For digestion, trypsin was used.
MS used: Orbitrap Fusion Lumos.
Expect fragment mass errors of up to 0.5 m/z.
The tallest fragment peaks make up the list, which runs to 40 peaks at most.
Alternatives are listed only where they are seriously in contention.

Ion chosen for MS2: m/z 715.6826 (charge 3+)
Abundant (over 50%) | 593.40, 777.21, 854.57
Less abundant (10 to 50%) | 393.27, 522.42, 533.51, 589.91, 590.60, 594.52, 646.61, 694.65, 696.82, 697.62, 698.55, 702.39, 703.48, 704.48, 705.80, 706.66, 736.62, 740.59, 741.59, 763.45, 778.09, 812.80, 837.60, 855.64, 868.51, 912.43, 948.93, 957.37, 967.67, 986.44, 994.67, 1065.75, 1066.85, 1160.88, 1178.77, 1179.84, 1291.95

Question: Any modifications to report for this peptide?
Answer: Yes. Present: oxidation on M17.

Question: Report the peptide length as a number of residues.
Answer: It contains 18 residues.

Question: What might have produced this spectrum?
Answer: MTYLQVEEAILNFAEAM(+15.99)R
How sure: very strong
Could also be: n/a

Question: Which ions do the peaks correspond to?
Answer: 393.27 y(3), 522.42 y(4), 593.40 y(5), 740.59 y(6), 854.57 y(7), 967.67 y(8), 705.80 y(12)(2+), 957.37 y(16)(2+), 736.62 b(6), 994.67 b(8), 1065.75 b(9), 533.51 b(9)(2+), 1178.77 b(10), 589.91 b(10)(2+), 1291.95 b(11), 646.61 b(11)(2+), 703.48 b(12)(2+), 777.21 b(13)(2+), 812.80 b(14)(2+), 986.44 b(17)(2+), 694.65 b(12)-H2O(2+), 837.60 a(7) or y(7)-NH3, 594.52 y(5) iso1, 741.59 y(6) iso1, 855.64 y(7) iso1, 1066.85 b(9) iso1, 1179.84 b(10) iso1

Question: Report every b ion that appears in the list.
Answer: b6, b8, b9, b10, b11, b12, b13, b14 and b17.

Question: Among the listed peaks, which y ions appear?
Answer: y3, y4, y5, y6, y7, y8, y12 and y16.